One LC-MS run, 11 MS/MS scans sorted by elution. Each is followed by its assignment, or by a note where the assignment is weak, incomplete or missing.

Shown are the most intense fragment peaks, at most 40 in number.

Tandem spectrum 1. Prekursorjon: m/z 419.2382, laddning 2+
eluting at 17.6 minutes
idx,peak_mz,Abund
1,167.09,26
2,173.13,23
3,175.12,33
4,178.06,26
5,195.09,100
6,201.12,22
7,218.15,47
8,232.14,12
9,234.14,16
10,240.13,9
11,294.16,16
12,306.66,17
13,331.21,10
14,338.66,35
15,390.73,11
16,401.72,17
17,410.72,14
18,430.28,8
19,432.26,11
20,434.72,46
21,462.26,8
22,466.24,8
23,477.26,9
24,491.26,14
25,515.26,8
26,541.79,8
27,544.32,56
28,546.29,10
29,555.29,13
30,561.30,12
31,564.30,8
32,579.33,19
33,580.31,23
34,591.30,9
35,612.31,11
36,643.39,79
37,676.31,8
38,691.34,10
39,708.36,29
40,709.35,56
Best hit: GHVNVVGR
Assignment confidence: confident, 99%
Protein match: N5-carboxyaminoimidazole ribonucleotide synthase (purK, O66608)
Stretches of unproven order: none
Fragment annotation: a2 (167.09) | y1 (175.12) | b2 (195.09) | y2 (232.14) | b3 (294.16) | y3 (331.21) | y7++ (390.73) | y4 (430.28) | y5 (544.32) | y6 (643.39)

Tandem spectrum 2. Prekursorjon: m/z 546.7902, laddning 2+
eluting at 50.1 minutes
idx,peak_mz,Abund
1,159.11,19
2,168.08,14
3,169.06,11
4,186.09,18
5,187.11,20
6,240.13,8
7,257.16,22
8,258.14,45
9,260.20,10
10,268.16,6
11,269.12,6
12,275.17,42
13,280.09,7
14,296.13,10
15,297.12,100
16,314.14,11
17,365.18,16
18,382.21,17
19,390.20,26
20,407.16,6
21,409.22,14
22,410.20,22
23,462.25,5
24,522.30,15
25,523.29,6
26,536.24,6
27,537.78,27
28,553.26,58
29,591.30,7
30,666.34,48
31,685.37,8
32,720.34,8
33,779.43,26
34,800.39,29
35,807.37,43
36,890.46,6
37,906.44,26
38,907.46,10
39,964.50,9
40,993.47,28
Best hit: QGQLLYDQK
Assignment confidence: confident, 99%
Protein match: Porin (aq_1862, O67714)
Stretches of unproven order: Q8-K9
Fragment annotation: b2-H2O (168.08) | b2-NH3 (169.06) | b2 (186.09) | y2-H2O (257.16) | y2-NH3 (258.14) | y2 (275.17) | b3-H2O (296.13) | b3-NH3 (297.12) | b3 (314.14) | y3 (390.20) | int(YDQ) (407.16) | b4-H2O (409.22) | b4-NH3 (410.20) | b5-H2O (522.30) | b5-NH3 (523.29) | y4-NH3 (536.24) | p-H2O++ (537.78) | y4 (553.26) | y5 (666.34) | b6-H2O (685.37) | y6 (779.43) | b7-H2O (800.39) | y7-NH3 (890.46) | y8 (964.50)

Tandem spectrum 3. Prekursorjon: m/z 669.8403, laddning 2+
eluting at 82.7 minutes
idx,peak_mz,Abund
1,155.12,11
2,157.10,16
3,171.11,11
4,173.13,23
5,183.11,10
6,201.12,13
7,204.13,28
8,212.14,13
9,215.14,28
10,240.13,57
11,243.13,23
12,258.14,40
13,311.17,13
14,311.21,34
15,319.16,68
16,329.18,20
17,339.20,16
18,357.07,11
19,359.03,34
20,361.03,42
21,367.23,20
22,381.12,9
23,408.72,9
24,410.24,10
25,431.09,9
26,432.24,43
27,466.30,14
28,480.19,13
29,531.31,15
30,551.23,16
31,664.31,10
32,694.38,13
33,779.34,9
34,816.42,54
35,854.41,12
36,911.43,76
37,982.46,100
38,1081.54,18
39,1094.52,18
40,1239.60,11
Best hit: VGTVAGC[+57.0215]YVLN[+0.9840]GK
Assignment confidence: confident, 99%
Protein match: Translation initiation factor IF-2 (infB, O67825)
Stretches of unproven order: G12-K13
Fragment annotation: b2 (157.10) | int(VA) (171.11) | int(TV-CO) (173.13) | int(TV-H2O) (183.11) | int(TV) (201.12) | y2 (204.13) | b3-H2O (240.13) | b3 (258.14) | y3 (319.16) | int(GTVA) (329.18) | b4-H2O (339.20) | int(GC[+57.0215]Y) (381.12) | b5-H2O (410.24) | y4 (432.24) | int(GC[+57.0215]YV) (480.19) | y5 (531.31) | y6 (694.38) | y7 (854.41) | y8 (911.43) | y9 (982.46) | y10 (1081.54) | y12 (1239.60)

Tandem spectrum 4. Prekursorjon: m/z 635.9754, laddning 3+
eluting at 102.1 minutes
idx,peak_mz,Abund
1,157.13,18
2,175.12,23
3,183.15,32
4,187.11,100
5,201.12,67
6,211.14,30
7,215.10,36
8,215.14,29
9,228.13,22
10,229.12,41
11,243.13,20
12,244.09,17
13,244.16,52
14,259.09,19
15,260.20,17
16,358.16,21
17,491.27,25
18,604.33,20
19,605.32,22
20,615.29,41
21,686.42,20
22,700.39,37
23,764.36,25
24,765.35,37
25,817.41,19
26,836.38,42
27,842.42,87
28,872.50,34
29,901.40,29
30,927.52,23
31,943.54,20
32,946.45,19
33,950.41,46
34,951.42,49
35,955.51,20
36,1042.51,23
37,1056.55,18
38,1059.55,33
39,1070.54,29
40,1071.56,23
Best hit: KIEEDLGGLDAC[+57.0215]TN[+0.9840]ELK
Assignment confidence: probable, 85%
Also possible: none of these - unlikely, 15%
Protein match: Superoxide dismutase [Fe] (sodB, O67470)
Stretches of unproven order: K1-D5, L6-G8, T13-E15, L16-K17
Fragment annotation: int(LGG) (228.13) | y2 (260.20) | int(EDL) (358.16) | y5 (605.32) | b5 (615.29) | y6 (765.35) | y7 (836.38) | b8 (842.42) | a9 (927.52) | y8 (951.42) | b9 (955.51) | b10 (1070.54)

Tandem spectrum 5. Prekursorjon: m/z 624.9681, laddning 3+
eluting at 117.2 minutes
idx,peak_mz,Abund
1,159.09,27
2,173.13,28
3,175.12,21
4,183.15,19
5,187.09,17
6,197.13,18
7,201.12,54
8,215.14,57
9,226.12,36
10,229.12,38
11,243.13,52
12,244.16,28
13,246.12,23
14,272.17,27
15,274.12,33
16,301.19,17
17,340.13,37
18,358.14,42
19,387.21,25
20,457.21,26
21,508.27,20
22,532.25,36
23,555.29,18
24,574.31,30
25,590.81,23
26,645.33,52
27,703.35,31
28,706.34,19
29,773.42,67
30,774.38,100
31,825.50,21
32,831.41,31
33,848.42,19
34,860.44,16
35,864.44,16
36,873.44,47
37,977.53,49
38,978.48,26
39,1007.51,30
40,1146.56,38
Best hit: VDGTEPQPAFQEWVNR
Assignment confidence: probable, 90%
Protein match: NADH-quinone oxidoreductase subunit I 2 (nuoI2, O67386)
Stretches of unproven order: V1-Q7, P8-A9, W13-N15
Fragment annotation: W immonium (159.09) | y1 (175.12) | y4 (574.31) | y5 (703.35) | y6 (831.41) | y7 (978.48) | y9 (1146.56)

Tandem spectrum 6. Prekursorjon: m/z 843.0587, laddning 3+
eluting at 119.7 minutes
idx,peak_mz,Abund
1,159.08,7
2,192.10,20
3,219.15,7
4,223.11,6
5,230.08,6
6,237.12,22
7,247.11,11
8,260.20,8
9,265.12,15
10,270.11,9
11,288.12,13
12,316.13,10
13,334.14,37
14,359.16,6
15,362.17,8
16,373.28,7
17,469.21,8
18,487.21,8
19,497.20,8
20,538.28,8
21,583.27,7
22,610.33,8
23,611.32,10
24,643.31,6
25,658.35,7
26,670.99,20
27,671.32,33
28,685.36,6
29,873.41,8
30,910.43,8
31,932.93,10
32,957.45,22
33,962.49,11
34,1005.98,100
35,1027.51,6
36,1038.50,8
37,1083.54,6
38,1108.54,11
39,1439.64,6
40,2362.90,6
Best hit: YTSYPPATEFTEEVKEDEYVK at M+2
Assignment confidence: probable, 90%
Protein match: Oxygen-independent coproporphyrinogen III oxidase (hemN, O67886)
Stretches of unproven order: Y1-T2, S3-Y4, P6-A7, T8-V14, K15-D17, E18-K21
Fragment annotation: a2 (237.12) | b2-H2O (247.11) | b2 (265.12) | b3-H2O (334.14) | b4-H2O (497.20) | y4 (538.28) | int(PPATEF) (643.31) | y14++ (873.41) | y7 (910.43) | y16++ (957.45) | y17++ (1005.98)

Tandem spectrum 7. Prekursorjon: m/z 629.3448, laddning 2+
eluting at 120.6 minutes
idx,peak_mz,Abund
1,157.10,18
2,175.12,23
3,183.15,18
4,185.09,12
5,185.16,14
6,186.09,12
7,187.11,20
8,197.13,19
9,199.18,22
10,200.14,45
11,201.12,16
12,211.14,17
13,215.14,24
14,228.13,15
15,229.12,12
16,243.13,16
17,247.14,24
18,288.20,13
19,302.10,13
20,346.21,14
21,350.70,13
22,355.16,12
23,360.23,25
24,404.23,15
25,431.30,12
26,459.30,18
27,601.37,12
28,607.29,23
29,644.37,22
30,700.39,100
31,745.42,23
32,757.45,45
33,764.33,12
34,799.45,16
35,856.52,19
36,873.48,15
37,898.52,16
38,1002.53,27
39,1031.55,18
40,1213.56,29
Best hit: AAIEQLEVWAK
Assignment confidence: likely, 80%
Also possible: EGDVVLLENLR at M+1 - unlikely, 15%
Fragment annotation for the leading candidate: y2-H2O (200.14) | y2-NH3 (201.12) | y3 (404.23) | y6 (745.42) | y7 (873.48) | y8 (1002.53)

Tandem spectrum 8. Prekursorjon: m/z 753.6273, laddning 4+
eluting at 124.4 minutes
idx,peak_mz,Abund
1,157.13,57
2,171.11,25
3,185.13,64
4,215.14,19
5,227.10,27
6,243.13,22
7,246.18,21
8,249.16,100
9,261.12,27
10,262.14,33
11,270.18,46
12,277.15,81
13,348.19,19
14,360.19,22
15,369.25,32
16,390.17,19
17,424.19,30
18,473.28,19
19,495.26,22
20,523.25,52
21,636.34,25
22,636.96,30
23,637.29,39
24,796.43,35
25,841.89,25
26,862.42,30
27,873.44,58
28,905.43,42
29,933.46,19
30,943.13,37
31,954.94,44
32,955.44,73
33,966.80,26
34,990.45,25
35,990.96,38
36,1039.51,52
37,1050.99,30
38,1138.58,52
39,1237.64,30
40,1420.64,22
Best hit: LALEDAGIKPEEVDYINAHGTSTPLN[+0.9840]DK
Assignment confidence: possible, 45%
Also possible: none of these - possible, 55%
Fragment annotation: a2 (157.13) | b2 (185.13) | y2 (262.14) | y24+++ (862.42) | y25+++ (905.43) | y9 (933.46) | y26+++ (943.13) | y27+++ (966.80) | y19++ (1050.99)

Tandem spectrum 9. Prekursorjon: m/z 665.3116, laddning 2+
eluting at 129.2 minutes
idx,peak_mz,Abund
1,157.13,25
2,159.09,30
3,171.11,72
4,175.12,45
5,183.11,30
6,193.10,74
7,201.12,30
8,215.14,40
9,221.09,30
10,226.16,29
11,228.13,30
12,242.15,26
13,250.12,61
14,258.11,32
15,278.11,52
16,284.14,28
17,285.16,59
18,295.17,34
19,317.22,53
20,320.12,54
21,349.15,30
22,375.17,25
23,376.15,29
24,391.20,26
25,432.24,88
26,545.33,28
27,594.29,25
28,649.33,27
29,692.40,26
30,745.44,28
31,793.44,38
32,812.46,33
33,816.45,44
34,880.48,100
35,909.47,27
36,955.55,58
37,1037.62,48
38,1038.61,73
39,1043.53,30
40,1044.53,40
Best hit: YNAC[+57.0215]IGVEAGYL
Assignment confidence: possible, 50%
Also possible: none of these - possible, 50%
Fragment annotation: a2 (250.12) | b2 (278.11) | y2 (295.17) | b3 (349.15)

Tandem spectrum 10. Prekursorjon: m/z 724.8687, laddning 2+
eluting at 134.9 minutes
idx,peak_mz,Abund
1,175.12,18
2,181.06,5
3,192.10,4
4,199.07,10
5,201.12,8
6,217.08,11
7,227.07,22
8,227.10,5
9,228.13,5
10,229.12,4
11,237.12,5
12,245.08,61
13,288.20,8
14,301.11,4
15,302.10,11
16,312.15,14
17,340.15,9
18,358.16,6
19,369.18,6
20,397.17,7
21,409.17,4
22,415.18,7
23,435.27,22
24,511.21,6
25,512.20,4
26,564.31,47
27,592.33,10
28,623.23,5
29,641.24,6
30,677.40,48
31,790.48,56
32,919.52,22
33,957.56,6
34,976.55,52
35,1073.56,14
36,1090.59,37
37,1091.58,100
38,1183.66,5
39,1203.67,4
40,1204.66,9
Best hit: EDIN[+0.9840]GELIEFIR
Assignment confidence: confident, 98%
Protein match: UTP--glucose-1-phosphate uridylyltransferase (galF, O67602)
Stretches of unproven order: E1-D2
Fragment annotation: y1 (175.12) | int(DI-CO) (201.12) | a2 (217.08) | b2-H2O (227.07) | int(DI) (229.12) | b2 (245.08) | y2 (288.20) | int(N[+0.9840]GE) (302.10) | b3-H2O (340.15) | b3 (358.16) | int(IN[+0.9840]GE) (415.18) | y3 (435.27) | b5-H2O (512.20) | y4 (564.31) | b6-H2O (641.24) | y5 (677.40) | y6 (790.48) | y7 (919.52) | y8 (976.55) | y9-H2O (1073.56) | y9 (1091.58) | y10 (1204.66)

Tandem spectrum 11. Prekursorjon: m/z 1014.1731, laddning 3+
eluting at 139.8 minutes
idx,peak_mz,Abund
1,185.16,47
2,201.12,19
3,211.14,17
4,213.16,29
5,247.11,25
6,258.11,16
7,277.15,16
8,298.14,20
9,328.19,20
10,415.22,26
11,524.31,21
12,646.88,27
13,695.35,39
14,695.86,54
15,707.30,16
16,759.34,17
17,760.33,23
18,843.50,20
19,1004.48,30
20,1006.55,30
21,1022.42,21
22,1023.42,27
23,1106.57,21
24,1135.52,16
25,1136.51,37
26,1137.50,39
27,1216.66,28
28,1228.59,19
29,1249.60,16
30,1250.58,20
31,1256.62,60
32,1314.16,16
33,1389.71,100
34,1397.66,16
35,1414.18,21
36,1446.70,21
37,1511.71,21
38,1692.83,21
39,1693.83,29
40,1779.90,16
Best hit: VLDSLGEDYEIIFVDDGSTDRTPEILK at M+1
Assignment confidence: probable, 90%
Protein match: Dolichol-phosphate mannosyltransferase (dmt, O67737)
Stretches of unproven order: V1-L2, G6-I12, F13-V14, G17-K27
Fragment annotation: a2 (185.16) | b2 (213.16) | b3 (328.19) | b4 (415.22) | y11 (1216.66) | y22++ (1256.62) | y25++ (1414.18) | y13 (1446.70) | y15 (1692.83) | y15 iso1 (1693.83)

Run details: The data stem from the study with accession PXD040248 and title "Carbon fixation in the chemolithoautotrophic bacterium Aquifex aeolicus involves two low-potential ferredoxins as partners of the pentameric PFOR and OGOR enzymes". Sample: Aquifex aeolicus. Experimental condition: strain: VF5; material: cells; medium: SME mineral medium with thiosulfate under H2/CO2; time: late exponential phase; extract: total protein extract (5% SDS), S-Trap digestion. Enzymatic digestion was performed using trypsin. Setup: Q Exactive, HCD.